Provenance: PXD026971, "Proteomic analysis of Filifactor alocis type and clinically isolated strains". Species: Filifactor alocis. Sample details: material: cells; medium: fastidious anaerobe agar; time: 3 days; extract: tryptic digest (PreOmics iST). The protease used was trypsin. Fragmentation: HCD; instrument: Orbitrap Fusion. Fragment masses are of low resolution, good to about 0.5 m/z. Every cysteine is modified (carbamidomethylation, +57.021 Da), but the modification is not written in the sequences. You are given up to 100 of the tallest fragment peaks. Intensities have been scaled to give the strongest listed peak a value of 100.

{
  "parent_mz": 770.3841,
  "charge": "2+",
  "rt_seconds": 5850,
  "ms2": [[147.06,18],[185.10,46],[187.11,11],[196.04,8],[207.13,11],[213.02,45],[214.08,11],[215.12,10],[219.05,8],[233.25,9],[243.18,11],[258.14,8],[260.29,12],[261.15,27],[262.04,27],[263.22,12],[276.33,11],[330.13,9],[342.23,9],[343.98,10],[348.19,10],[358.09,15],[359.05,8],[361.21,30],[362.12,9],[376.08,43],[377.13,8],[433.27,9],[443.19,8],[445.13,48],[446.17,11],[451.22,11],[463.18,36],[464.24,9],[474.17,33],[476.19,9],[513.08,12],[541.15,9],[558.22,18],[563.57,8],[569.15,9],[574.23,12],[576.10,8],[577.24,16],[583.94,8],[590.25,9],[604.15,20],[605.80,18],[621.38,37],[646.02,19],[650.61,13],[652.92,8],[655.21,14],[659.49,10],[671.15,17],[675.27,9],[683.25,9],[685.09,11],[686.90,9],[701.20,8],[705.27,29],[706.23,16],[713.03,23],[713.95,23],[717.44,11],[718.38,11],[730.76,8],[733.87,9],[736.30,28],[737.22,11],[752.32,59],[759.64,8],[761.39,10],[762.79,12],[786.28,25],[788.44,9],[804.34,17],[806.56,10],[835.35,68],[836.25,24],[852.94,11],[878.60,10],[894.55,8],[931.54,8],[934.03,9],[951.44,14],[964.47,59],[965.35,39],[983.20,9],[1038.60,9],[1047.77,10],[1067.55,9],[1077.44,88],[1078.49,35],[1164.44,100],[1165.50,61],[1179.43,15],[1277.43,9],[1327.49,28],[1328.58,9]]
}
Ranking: {"DPYSLEVDFLVDK": "99%"}
PTMs: none; Elemental formula: C71H106N14O24; Calculated monoisotopic mass: 1538.7504 Da; Share of listed intensity explained: 60%; Cleavages seen: 12 of 12; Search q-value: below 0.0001; Protein: DNA-directed RNA polymerase subunit beta' (rpoC, D6GQ34); Location: 580-592; Protein's organism: Filifactor alocis; Neutral mass: 1538.754 Da
Fragment ions: 147.06: y1 | 262.04: y2 | 361.21: y3 | 474.17: y4 | 621.38: y5 | 736.30: y6 | 835.35: y7 | 964.47: y8 | 1077.44: y9 | 1164.44: y10 | 1327.49: y11 | 713.03: y12++ | 213.02: b2 | 376.08: b3 | 463.18: b4 | 576.10: b5 | 705.27: b6 | 804.34: b7 | 1179.43: b10 | 358.09: b3-H2O | 445.13: b4-H2O | 558.22: b5-H2O | 786.28: b7-H2O | 185.10: a2 | 761.39: prec-H2O++ | 362.12: y3 isotope | 377.13: b3 isotope | 446.17: b4-H2O isotope | 464.24: b4 isotope | 706.23: b6 isotope | 737.22: y6 isotope | 836.25: y7 isotope | 965.35: y8 isotope | 1078.49: y9 isotope | 1165.50: y10 isotope | 1328.58: y11 isotope